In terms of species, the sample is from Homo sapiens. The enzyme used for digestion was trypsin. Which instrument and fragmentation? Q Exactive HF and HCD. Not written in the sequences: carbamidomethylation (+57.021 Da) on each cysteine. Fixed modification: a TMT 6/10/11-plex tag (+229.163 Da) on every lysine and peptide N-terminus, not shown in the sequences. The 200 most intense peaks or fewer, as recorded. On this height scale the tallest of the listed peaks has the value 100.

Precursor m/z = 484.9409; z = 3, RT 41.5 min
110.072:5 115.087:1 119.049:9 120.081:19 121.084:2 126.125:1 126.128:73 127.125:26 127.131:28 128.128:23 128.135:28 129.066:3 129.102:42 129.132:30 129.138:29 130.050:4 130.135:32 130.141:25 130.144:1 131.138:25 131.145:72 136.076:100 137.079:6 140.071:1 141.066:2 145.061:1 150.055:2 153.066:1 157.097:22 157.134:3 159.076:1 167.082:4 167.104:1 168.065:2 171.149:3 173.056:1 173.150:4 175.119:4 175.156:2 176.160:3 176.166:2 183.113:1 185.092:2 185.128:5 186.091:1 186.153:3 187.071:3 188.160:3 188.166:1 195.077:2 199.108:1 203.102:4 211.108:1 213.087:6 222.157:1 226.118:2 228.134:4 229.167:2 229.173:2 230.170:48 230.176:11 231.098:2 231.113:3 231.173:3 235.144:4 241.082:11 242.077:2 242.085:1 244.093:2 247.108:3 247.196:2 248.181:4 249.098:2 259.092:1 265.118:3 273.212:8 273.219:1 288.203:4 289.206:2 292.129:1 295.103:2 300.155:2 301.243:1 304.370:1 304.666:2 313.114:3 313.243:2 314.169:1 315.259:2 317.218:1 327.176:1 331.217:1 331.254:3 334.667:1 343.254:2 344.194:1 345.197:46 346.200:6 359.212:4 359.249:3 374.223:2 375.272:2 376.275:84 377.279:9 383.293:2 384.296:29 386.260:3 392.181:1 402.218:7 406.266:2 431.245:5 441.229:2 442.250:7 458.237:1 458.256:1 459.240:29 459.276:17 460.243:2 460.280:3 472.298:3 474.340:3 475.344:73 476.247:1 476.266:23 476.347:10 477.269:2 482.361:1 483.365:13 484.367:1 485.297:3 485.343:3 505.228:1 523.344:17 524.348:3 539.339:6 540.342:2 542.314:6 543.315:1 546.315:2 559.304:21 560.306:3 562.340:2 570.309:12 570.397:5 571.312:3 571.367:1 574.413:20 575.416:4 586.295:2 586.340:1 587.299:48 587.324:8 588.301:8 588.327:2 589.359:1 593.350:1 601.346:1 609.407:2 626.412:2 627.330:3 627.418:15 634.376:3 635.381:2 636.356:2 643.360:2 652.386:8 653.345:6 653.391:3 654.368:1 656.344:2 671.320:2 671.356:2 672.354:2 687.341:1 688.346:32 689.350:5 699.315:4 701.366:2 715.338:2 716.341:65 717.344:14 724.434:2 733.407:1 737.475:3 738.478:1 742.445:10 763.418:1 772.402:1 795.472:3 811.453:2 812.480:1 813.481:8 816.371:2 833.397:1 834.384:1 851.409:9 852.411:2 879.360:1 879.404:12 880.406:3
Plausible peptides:
1. DGGQEYVVK, 99%
Elemental formula: C59[13C]8H107N13[15N]2O20
Calculated mass: 1451.8026 Da
Precursor error: -1.2 ppm
Intensity explained: 65%
Cleavages seen: 8 of 8
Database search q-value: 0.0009
Protein's organism: Homo sapiens
Precursor neutral mass: 1451.801 Da
Labelled peaks:
m/z 126.125: reporter
m/z 126.128: reporter
m/z 127.125: reporter
m/z 127.131: reporter
m/z 128.128: reporter
m/z 128.135: reporter
m/z 129.132: reporter
m/z 129.138: reporter
m/z 130.135: reporter
m/z 130.141: reporter
m/z 130.144: reporter
m/z 131.138: reporter
m/z 131.145: reporter
m/z 136.076: imm Y
m/z 137.079: imm Y isotope
m/z 230.170: cleaved tag
m/z 345.197: b1
m/z 346.200: b1 isotope
m/z 359.249: y1-NH3
m/z 374.223: a2
m/z 376.275: y1
m/z 377.279: y1 isotope
m/z 392.181: internal-EYV
m/z 402.218: b2
m/z 431.245: a3
m/z 441.229: b3-H2O
m/z 459.240: b3
m/z 460.243: b3 isotope
m/z 475.344: y2
m/z 476.347: y2 isotope
m/z 559.304: a4
m/z 560.306: a4 isotope
m/z 574.413: y3
m/z 575.416: y3 isotope
m/z 587.299: b4
m/z 588.301: b4 isotope
m/z 688.346: a5
m/z 689.350: a5 isotope
m/z 699.315: b5-NH3
m/z 716.341: b5
m/z 717.344: b5 isotope
m/z 737.475: y4
m/z 738.478: y4 isotope
m/z 851.409: a6
m/z 852.411: a6 isotope
m/z 879.404: b6
m/z 880.406: b6 isotope